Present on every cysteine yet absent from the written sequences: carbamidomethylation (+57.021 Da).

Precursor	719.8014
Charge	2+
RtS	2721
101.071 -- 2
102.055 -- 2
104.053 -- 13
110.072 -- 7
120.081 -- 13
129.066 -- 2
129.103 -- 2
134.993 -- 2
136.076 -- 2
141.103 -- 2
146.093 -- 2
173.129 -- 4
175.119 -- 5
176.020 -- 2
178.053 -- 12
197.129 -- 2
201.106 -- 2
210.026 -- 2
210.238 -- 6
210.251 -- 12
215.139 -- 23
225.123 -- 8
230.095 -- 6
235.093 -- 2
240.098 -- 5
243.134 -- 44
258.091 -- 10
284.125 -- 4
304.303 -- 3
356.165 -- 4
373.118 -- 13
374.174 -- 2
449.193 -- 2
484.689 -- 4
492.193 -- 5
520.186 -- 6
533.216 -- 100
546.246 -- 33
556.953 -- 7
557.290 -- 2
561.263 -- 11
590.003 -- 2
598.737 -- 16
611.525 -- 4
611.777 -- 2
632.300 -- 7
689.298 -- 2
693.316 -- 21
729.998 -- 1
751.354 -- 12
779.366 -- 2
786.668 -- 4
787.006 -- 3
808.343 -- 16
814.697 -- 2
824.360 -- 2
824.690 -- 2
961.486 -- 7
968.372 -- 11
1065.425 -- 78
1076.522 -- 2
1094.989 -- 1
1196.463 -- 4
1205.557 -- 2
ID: ELMPCDFPGCGR, probability 99%
Modifications: only the fixed ones
Molecular formula: C59H91N17O19S3
Monoisotopic mass: 1437.5839 Da
Precursor error: +3.0 ppm
Cleavages seen: 8 of 11
From protein: Zinc finger protein 692 (ZNF692, Q9BU19)
Protein's organism: Homo sapiens
Precursor neutral mass: 1437.588 Da
Annotation: y1+ +R (175.119), y4+ +GCG (449.193), y5+ +P (546.246), y6+ +F (693.316), y7+ +D (808.343), y8+ +C (968.372), y8++ (484.689), y9+ +P (1065.425), y9++ (533.216), y10+ +M (1196.463), y10++ (598.737), b2+ +EL (243.134), b3+ +M (374.174), b2-H2O+ (225.123), b3-H2O+ (356.165), a1+ (102.055), a2+ (215.139), int. PC-CO (230.095), int. PC (258.091), int. PCD (373.118), int. PCDF (520.186), imm(M) (104.053), imm(F) (120.081)

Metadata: Sample from Homo sapiens. Recorded for this sample: strain: U2OS; material: cells; method: Q Exactive HF; fraction: F3. Cleaved with trypsin. Fragmentation | HCD.